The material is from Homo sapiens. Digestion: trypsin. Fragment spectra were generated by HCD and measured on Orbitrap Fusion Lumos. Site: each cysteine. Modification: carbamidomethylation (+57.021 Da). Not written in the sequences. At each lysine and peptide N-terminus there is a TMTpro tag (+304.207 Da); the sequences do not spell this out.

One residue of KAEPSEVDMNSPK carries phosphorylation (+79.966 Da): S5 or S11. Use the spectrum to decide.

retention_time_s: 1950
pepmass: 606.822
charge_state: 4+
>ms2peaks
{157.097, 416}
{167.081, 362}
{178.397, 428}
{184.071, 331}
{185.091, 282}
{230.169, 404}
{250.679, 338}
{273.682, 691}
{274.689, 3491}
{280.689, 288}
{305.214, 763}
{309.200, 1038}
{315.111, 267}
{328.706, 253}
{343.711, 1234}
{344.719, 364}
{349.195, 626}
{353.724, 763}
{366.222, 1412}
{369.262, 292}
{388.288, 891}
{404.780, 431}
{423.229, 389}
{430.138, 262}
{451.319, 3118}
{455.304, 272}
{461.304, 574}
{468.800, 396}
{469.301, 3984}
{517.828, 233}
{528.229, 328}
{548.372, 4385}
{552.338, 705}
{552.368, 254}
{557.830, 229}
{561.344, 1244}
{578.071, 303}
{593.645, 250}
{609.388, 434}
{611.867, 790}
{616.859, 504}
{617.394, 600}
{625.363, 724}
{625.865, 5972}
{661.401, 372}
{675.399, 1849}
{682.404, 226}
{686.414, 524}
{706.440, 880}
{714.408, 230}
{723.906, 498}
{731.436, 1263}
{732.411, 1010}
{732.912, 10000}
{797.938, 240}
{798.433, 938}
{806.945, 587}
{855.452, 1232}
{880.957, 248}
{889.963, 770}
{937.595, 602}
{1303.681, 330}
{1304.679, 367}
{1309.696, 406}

The fragment evidence, b6 2+ at 625.865, b7 2+ at 675.399 and b8 2+ at 732.912, agrees with S11 but not with S5. The modification is placed on S11, which gives KAEPSEVDMNS(ph)PK.

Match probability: 0.99
Matched peaks: y1 (451.32) | y2 (548.37) | y2 2+ (274.69) | b1 2+ (369.26) | b2 2+ (404.78) | b3 (937.60) | b3 2+ (469.30) | b4 2+ (517.83) | b5 2+ (561.34) | b6 2+ (625.87) | b7 2+ (675.40) | b8 2+ (732.91) | b9 2+ (798.43) | b10 2+ (855.45) | y3-H3PO4 (617.39) | y3-H3PO4 2+ (309.20) | y4-H3PO4 (731.44) | y4-H3PO4 2+ (366.22) | b5-H2O 2+ (552.34) | b6-H2O 2+ (616.86) | b8-H2O 2+ (723.91) | b11-H3PO4 2+ (889.96) | internal-PS-CO (157.10) | internal-PS-H2O (167.08) | internal-PS (185.09) | internal-PSEVD (528.23) | intact tag (305.21)